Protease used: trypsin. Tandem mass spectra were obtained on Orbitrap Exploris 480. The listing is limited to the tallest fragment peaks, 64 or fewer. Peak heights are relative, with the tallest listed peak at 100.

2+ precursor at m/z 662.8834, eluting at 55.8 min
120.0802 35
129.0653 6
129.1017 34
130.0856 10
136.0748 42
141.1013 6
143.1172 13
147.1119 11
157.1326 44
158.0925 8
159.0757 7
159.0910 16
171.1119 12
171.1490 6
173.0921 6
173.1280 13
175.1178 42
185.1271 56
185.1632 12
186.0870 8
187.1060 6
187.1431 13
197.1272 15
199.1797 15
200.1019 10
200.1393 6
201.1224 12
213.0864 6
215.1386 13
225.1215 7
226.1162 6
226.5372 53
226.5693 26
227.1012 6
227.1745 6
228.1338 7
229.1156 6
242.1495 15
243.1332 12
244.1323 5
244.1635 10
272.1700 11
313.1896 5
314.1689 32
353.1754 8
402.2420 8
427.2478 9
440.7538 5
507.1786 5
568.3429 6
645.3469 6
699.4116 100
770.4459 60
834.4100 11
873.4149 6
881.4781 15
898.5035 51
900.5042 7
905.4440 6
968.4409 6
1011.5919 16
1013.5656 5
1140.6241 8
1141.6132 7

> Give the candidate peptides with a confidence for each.
ALELQAPTVVQR 99%

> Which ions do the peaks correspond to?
{"175.1178": "y1 +R", "402.2420": "y3 +VQ", "699.4116": "y6 +PTV", "770.4459": "y7 +A", "898.5035": "y8 +Q", "1011.5919": "y9 +L", "1140.6241": "y10 +E", "185.1271": "b2 +AL", "314.1689": "b3 +E", "427.2478": "b4 +L", "158.0925": "y1-NH3", "881.4781": "y8-NH3", "440.7538": "y8-H2O^2", "157.1326": "a2", "173.1280": "int(TV-CO)", "200.1019": "int(QA)", "200.1393": "int(VQ-CO)", "201.1224": "int(TV)", "215.1386": "int(LE-CO)", "225.1215": "int(LE-H2O)", "228.1338": "int(VQ)", "242.1495": "int(LQ)", "243.1332": "int(LE)"}

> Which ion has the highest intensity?
Peak m/z 699.4116 -> y6: the last 6 residues (PTVVQR), charge 1+.

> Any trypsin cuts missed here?
Zero.

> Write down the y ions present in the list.
y1, y3, y6, y7, y8, y9 and y10.